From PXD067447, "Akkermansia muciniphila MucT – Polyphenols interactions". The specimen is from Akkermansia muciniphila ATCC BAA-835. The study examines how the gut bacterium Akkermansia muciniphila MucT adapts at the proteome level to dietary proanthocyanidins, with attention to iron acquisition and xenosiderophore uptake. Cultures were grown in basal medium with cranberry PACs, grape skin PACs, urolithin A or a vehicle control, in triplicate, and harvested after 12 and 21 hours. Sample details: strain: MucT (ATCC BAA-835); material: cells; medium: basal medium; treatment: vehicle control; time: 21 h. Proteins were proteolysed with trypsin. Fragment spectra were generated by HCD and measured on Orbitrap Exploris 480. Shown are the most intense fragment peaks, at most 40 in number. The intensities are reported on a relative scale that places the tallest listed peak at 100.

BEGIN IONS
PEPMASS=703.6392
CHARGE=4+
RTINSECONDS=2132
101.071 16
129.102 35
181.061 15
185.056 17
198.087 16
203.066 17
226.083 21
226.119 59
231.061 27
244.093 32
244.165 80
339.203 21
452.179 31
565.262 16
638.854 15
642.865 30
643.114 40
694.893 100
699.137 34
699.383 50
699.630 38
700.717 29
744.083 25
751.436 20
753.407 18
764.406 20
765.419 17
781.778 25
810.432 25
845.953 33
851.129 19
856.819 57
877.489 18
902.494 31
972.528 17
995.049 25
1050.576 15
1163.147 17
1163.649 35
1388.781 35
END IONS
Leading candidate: QDPQLIKGKLANGLTYFIRPNAEPK [50%]; or QDPQLIQGKLANGLTYFIRPNAEPK [35%]
Measured neutral mass: 2810.528 Da
Matched peaks (top candidate):
101.071 a(1)
129.102 y(1)-H2O
226.083 b(2)-H2O
226.119 PQ internal
244.093 b(2)
244.165 y(2)
339.203 PQL internal
452.179 b(4)-NH3
565.262 b(5)-NH3
699.137 precursor-H2O(4+)
699.383 precursor-NH3(4+)
699.630 precursor-NH3(4+)+i
744.083 y(20)(3+)
753.407 y(13)(2+)
781.778 y(21)(3+)
810.432 y(14)(2+)
845.953 y(15)(2+)
902.494 y(16)(2+)
995.049 y(18)(2+)
1050.576 y(19)-NH3(2+)